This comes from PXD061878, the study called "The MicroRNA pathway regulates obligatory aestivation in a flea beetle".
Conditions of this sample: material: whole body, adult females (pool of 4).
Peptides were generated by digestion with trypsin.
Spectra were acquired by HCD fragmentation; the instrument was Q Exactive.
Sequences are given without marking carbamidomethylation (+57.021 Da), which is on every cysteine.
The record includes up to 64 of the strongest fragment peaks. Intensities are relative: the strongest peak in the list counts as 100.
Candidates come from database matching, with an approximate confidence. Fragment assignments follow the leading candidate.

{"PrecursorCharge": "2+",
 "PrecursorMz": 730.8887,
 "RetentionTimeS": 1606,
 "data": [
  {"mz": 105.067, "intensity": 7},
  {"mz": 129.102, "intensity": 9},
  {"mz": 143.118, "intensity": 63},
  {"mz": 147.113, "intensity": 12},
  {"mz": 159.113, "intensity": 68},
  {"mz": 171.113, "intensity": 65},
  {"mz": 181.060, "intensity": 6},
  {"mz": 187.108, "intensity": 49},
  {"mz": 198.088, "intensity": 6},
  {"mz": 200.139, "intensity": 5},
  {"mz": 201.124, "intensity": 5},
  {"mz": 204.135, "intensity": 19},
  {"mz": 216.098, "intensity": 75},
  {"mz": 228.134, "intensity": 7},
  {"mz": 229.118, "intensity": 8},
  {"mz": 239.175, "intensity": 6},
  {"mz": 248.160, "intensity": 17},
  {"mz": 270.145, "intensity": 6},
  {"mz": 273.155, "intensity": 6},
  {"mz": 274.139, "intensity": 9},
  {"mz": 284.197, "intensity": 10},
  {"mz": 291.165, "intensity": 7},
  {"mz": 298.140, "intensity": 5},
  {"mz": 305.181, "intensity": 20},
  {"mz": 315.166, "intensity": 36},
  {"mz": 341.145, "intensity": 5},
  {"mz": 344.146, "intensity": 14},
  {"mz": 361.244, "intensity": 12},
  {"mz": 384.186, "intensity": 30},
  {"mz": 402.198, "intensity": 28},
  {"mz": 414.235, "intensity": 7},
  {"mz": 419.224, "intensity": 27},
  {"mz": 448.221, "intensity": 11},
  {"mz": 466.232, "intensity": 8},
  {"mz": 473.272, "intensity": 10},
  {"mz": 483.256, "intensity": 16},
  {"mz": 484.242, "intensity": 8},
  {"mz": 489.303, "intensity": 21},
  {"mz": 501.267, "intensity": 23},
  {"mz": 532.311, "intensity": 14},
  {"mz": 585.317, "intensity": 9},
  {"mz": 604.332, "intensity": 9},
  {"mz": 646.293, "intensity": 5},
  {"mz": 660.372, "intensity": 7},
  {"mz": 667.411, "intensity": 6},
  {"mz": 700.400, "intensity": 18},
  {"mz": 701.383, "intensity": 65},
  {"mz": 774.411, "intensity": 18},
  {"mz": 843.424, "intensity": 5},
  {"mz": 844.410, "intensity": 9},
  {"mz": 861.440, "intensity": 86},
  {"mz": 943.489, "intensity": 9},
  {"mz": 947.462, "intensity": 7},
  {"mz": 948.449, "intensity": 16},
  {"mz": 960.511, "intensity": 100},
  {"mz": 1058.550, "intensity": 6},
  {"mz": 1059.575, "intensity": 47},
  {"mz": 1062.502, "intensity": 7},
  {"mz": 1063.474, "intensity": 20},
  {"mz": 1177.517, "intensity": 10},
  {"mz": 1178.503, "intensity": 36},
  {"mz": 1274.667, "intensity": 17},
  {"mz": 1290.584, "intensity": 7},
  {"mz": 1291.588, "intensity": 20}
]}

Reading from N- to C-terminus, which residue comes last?
Lysine, K.

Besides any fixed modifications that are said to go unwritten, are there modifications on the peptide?
No, nothing to report.

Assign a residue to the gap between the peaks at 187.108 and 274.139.
Here the gap is 87.031, a match for serine (S) with its residue mass of 87.032.

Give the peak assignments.
147.113  y1
204.135  y2
305.181  y3
419.224  y4
532.311  y5
660.372  y6
774.411  y7
861.440  y8
960.511  y9
1059.575  y10
1274.667  y12
187.108  b2
274.139  b3
402.198  b4
501.267  b5
129.102  y1-H2O
843.424  y8-H2O
844.410  y8-NH3
943.489  y9-NH3
585.317  y11-H2O²⁺
384.186  b4-H2O
483.256  b5-H2O
484.242  b5-NH3
159.113  a2
473.272  a5
198.088  SQ-H2O internal
200.139  QV-CO internal
216.098  SQ internal
228.134  QV internal
315.166  VSQ internal
414.235  VSQV internal

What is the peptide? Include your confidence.
  SVSQVVSNQLNTGK [0.99]
Probable co-eluting peptide: AVLDDSCPNQLTK (2+), giving b2 171.113, y2 248.160, b3 284.197, y3 361.244, y4 489.303, y6 700.400, y8 947.462, y10 1177.517